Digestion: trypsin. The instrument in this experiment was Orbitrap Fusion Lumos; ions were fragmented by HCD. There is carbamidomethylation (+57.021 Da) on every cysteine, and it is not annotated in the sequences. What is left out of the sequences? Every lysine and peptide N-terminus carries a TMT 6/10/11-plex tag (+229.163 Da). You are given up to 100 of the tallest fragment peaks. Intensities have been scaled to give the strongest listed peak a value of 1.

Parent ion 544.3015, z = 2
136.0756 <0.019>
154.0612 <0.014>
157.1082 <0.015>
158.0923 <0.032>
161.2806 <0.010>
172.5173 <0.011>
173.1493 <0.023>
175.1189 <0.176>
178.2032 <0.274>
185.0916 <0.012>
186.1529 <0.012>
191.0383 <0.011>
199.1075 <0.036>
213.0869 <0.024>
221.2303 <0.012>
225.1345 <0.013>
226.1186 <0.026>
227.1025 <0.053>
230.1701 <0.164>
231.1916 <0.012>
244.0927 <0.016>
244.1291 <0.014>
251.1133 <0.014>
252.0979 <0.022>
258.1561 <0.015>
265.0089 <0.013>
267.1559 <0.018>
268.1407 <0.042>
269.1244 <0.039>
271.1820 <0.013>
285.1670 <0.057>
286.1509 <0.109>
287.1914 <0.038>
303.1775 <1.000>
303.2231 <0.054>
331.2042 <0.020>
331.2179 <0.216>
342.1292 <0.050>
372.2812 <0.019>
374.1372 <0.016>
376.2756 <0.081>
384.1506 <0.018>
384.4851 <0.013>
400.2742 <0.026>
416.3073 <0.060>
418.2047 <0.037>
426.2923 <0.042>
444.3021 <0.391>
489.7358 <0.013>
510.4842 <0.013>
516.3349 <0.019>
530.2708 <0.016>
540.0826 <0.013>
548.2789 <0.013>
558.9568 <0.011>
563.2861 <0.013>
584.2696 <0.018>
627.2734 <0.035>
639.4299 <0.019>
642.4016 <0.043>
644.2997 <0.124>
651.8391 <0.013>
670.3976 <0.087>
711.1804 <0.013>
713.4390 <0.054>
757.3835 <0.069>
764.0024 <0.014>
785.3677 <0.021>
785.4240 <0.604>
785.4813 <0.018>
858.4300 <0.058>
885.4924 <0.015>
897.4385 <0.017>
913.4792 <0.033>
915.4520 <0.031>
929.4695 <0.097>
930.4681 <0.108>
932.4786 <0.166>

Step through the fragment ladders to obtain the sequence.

Neutral precursor mass: 1086.588 Da, from m/z 544.3015 at charge 2+.

y-ion series, C-terminus onward, starting at 19.018 (water plus a proton):
y1 175.1189: +156.1011 = R
y2 303.1775: +128.0586 = Q
y3 418.2047: +115.0272 = D
y5 644.2997: +226.0950 = a gap that fits E + P (order open)
y6 757.3835: +113.0838 = L/I
Difference between MH+ and the last y ion: 330.21 = T with the terminal +229.16

b series, N-terminal residue first, counted from a proton (1.007):
b1 331.2179: +330.2106 = T with the terminal +229.16
b2 444.3021: +113.0842 = L/I
b4 670.3976: +226.0955 = a gap that fits E + P (order open)
b5 785.4240: +115.0264 = D
b6 913.4792: +128.0552 = Q
Last b ion to whole peptide (MH+, less water): 156.11 = R

Combined: TL{226.0955}DQR. These steps give only the mass of each gap. I and L are not distinguished.

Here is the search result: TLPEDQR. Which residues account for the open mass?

226.0955: PE, 226.095 by calculation
Its calculated mass is 1086.587 Da, and the precursor gives 1086.588.

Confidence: fairly confident
Fragment ions:
175.12 → y_1
303.18 → y_2
418.20 → y_3
644.30 → y_5
757.38 → y_6
331.22 → b_1
444.30 → b_2
670.40 → b_4
785.42 → b_5
913.48 → b_6
157.11 → y_1-18
158.09 → y_1-17
285.17 → y_2-18
286.15 → y_2-17
627.27 → y_5-17
426.29 → b_2-18
303.22 → a_1
416.31 → a_2
642.40 → a_4
885.49 → a_6
199.11 → int(PE-28)
227.10 → int(PE)
244.09 → int(DQ)
342.13 → int(PED)
230.17 → cleaved tag